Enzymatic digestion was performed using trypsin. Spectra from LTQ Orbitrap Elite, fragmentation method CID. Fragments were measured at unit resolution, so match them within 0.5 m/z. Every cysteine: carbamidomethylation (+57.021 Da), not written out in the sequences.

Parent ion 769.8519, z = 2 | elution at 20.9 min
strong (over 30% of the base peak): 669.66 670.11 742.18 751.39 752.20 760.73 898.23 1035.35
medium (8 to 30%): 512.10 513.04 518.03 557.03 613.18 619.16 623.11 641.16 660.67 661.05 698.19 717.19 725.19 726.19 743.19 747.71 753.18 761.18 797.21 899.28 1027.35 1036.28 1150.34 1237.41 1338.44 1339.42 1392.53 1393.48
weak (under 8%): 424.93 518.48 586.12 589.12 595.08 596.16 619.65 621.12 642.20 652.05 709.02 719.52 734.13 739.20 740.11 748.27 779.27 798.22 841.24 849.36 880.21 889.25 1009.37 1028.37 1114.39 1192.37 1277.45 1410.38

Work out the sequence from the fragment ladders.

Precursor m/z 769.8519 at 2+ works out to 1537.689 Da neutral mass.

y ions read from the C-terminal end; the starting point is water plus a proton (19.018):
y 512.10: +493.08 = a gap, left open
y 742.18: +230.08 = maybe D + D, or E + T, or M + V; order not shown
y 841.24: +99.06 = V
y 898.23: +56.99 = G
y 1035.35: +137.12 = H
y 1150.34: +114.99 = D
y 1237.41: +87.07 = S
y 1338.44: +101.03 = T
From the end of the y ladder to the whole peptide (MH+): 200.26 = maybe A + E, or L/I + S, or T + V; order not shown

b ions in order from the N-terminus, measured from a proton (1.007):
b 698.19: +697.18 = a gap, left open
b 797.21: +99.02 = V
b 1027.35: +230.14 = maybe D + D, or E + T, or M + V; order not shown
b 1114.39: +87.04 = S
b 1277.45: +163.06 = Y
b 1392.53: +115.08 = D
Step from the final b ion to the whole peptide (MH+ - H2O): 128.16 = K/Q

The steps fix {200.26}TSDHGV{230.14}SYD(K/Q), where a mass stands for residues that they leave open.

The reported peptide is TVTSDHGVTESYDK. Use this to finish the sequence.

TV accounts for the 200.26 gap (calc. 200.116).
TE accounts for the 230.14 gap (calc. 230.090).
Total: 1537.690 Da calculated, 1537.689 Da from the precursor.

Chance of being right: 99%
Fragment matches: 512.10 y(4), 513.04 y(4) isotope, 518.03 y(9)²⁺, 613.18 a(6), 619.16 y(11)²⁺, 623.11 b(6)-H2O or y(5)-H2O, 641.16 y(5) or b(6), 660.67 y(12)-H2O²⁺, 669.66 y(12)²⁺, 698.19 b(7), 725.19 y(6)-NH3, 742.18 y(6), 743.19 y(6) isotope, 760.73 precursor-H2O²⁺, 779.27 b(8)-H2O, 797.21 b(8), 798.22 b(8) isotope, 841.24 y(7), 898.23 y(8), 899.28 y(8) isotope, 1009.37 b(10)-H2O, 1027.35 b(10), 1028.37 b(10) isotope, 1035.35 y(9), 1036.28 y(9) isotope, 1114.39 b(11), 1150.34 y(10), 1237.41 y(11), 1277.45 b(12), 1338.44 y(12), 1339.42 y(12) isotope, 1392.53 b(13), 1393.48 b(13) isotope